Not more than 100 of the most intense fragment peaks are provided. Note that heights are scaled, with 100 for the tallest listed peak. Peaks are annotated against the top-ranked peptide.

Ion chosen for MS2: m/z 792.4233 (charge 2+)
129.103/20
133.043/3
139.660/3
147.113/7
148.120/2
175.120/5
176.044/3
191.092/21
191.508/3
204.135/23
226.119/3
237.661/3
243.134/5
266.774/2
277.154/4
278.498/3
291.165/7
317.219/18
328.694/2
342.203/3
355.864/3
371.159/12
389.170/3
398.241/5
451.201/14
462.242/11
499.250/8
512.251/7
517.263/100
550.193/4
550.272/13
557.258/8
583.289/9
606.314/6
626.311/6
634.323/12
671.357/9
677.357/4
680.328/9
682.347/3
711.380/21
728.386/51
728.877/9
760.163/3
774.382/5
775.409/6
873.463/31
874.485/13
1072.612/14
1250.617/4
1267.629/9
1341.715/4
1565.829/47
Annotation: [(147.113, "y1 +K"), (204.135, "y2 +G"), (317.219, "y3 +I"), (606.314, "y6 +SSD"), (677.357, "y7 +A"), (873.463, "y9 +PV"), (1072.612, "y11 +AK"), (1341.715, "y14 +GPD"), (671.357, "y14++"), (728.386, "y15++ +N"), (512.251, "b5"), (583.289, "b6 +A"), (711.380, "b7 +K"), (1267.629, "b13"), (634.323, "b13++"), (129.103, "y1-H2O"), (226.119, "b2-NH3"), (1250.617, "b13-NH3"), (682.347, "b14-NH3++"), (557.258, "int PVASSD")]
First choice: KNGPDAKPVASSDIGK
Estimated probability: 0.99
Formula: C67H114N20O24
Calculated monoisotopic mass: 1582.8315 Da
Intensity explained: 44%
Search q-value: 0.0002
Protein match: Choline-binding protein (opuBC, A0ABY3Z0R3)
Location: 139-154
Organism: Streptomyces rimosus
Measured neutral mass: 1582.832 Da
Residues the ladder does not order: G3-D5, P8-V9, S11-D13

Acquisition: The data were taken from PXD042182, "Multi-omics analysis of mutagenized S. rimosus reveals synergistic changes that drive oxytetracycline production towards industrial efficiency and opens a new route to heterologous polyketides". Sample from Streptomyces rimosus subsp. rimosus. Sample details: material: cells. The digestion used trypsin. Spectra were acquired on Q Exactive HF. Note that fragments of known charge are reported as if singly charged.